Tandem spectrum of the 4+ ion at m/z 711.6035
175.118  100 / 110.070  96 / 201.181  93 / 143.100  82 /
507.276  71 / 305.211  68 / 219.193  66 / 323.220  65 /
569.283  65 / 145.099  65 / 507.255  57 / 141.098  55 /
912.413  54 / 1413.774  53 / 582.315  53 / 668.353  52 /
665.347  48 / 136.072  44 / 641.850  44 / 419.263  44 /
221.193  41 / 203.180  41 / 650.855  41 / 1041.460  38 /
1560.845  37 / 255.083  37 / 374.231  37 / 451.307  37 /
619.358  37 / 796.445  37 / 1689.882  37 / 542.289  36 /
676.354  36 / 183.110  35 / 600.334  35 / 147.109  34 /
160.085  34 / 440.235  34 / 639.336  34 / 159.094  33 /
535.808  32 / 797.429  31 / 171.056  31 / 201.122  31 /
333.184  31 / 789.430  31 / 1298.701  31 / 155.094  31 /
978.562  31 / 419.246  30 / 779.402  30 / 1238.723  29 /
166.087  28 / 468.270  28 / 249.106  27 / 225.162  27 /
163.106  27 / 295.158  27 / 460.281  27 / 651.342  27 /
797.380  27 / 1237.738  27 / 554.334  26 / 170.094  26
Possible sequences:
1) [+304.2054]-SDMK[+304.2054]ETIFELEDEVEQHR (90%)
Elemental formula: C108[13C]14H195N31[15N]2O42S; Precursor error: -14.7 ppm; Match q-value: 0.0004; Protein match: Cytospin-A (Specc1l, Q2KN98); Residues: 685-702; Organism: Mus musculus; Residues whose order the peaks leave open: S1-D2, M3-K4, Q16-H17
Identified fragments:
175.118: y1
440.235: y3
569.283: y4
668.353: y5
797.380: y6
912.413: y7
1041.460: y8
507.276: b2
535.808: b4^2+
600.334: b5^2+
650.855: b6^2+
1413.774: b7
1560.845: b8
1689.882: b9
641.850: b6-18^2+
110.070: Imm-H
305.211: whole tag

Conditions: Sample organism: Mus musculus. Sample conditions: material: cultured fibroblast cells; time: 24 h treatment; medium: DMEM with 10% fetal bovine serum; mixed in run: normal NIH-3T3 and Ras-transformed NIH-3T3 cells treated with vehicle (DMSO), geldanamycin, PU-H71 or pochoxime A. Proteins were digested with trypsin. Data acquired on TripleTOF 5600.